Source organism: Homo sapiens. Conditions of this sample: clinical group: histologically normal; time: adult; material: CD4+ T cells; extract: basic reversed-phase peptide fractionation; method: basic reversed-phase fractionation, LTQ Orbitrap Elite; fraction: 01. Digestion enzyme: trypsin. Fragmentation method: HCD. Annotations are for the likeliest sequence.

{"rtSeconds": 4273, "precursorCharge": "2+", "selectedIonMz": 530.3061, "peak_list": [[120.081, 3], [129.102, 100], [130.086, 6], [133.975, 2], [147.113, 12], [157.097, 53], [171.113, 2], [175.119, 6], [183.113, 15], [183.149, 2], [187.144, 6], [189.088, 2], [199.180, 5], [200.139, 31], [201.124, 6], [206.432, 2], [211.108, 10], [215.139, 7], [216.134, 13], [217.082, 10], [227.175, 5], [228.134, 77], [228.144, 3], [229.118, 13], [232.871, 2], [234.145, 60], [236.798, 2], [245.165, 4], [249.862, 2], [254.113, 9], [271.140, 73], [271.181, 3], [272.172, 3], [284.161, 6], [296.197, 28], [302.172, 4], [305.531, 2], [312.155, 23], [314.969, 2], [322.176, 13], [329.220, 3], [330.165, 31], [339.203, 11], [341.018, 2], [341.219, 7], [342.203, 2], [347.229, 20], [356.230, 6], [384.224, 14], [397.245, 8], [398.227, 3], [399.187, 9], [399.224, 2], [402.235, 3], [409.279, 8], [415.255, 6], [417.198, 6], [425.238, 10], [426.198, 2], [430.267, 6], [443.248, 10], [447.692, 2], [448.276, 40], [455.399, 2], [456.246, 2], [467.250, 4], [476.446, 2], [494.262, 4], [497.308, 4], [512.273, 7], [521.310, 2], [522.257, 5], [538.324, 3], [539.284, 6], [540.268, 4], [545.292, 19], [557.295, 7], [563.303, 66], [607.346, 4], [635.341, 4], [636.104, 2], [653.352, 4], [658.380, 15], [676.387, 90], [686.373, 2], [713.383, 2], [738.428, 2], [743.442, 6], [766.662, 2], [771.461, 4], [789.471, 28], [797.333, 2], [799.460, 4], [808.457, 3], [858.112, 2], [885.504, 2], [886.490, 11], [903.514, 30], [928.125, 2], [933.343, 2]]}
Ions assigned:
  129.10 a1
  676.39 y6
  228.13 int. NI
  271.14 b2
  563.30 y5
  234.15 y2
  157.10 b1
  448.28 y4
  200.14 int. NI-CO
  330.17 int. LDT
  903.51 y8
  789.47 y7
  312.16 int. LDT-H2O
  347.23 y3
  545.29 y5-H2O
  183.11 int. LS-H2O
  658.38 y6-H2O
  384.22 b3
  229.12 int. LD
  216.13 y2-H2O
  147.11 y1
  886.49 y8-NH3
  443.25 int. ILDT
  217.08 int. DT
  254.11 b2-NH3
  341.22 int. NIL
  215.14 int. TL
  187.14 int. TL-CO
  417.20 int. DTLS
  201.12 int. LS
  430.27 y4-H2O
  356.23 a3
  284.16 int. TLS-H2O
  130.09 y1-NH3
  227.18 int. IL
  199.18 int. IL-CO
  497.31 b4
  771.46 y7-H2O
  302.17 int. TLS
  329.22 y3-H2O
  808.46 b7-H2O
  456.25 int. NILD
  885.50 y8-H2O
  189.09 int. DT-CO
  713.38 b6
  342.20 int. ILD
Assignment: [Carbamyl]-LNILDTLSK
ID confidence: firm, 99%
PTMs: carbamylation on the N-terminus; Precursor neutral mass: 1058.598 Da; Order not fixed by the main ion series: none